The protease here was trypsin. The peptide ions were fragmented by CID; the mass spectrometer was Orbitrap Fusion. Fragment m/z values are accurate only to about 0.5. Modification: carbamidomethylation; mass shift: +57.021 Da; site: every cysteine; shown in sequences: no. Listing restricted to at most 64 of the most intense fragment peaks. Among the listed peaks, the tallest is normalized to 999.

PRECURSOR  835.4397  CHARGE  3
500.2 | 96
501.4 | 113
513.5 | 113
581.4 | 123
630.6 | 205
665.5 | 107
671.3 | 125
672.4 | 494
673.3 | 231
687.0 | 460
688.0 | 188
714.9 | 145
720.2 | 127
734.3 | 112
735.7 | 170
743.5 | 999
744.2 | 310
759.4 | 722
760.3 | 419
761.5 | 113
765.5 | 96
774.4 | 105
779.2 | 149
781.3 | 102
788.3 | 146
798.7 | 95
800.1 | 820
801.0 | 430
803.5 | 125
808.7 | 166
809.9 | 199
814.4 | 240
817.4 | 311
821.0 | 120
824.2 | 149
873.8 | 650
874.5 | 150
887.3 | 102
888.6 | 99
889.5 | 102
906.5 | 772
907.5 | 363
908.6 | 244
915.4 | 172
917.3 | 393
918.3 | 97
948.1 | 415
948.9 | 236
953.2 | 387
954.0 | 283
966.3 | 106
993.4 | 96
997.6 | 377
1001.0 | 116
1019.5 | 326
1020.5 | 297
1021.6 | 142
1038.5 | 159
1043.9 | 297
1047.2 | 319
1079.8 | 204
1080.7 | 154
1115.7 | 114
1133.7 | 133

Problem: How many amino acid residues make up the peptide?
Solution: A total of 22 residues.

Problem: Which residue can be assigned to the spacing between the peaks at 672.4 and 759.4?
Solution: Difference 87.0, in line with serine (S) (residue mass 87.0).

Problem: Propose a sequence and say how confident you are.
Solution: YLKDHDTSGLEILIM(ox)SPVEATR - near certain

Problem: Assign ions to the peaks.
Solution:
672.4	y6
759.4	y7
906.5	y8
1019.5	y9
630.6	b11(2+)
687.0	b12(2+)
800.1	b14(2+)
873.8	b15(2+)
917.3	b16(2+)
1079.8	b19(2+)
743.5	b13(2+) or y20(3+)
673.3	y6 iso1
760.3	y7 iso1
907.5	y8 iso1

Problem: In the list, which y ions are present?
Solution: y6, y7, y8 and y9.

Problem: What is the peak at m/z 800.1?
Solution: The peak at m/z 800.1 is assigned to b14(2+), which represents the first 14 residues (YLKDHDTSGLEILI), charge 2+.

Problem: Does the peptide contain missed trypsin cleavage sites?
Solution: Yes, 1: after K3.

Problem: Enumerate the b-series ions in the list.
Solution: b11, b12, b14, b15, b16 and b19.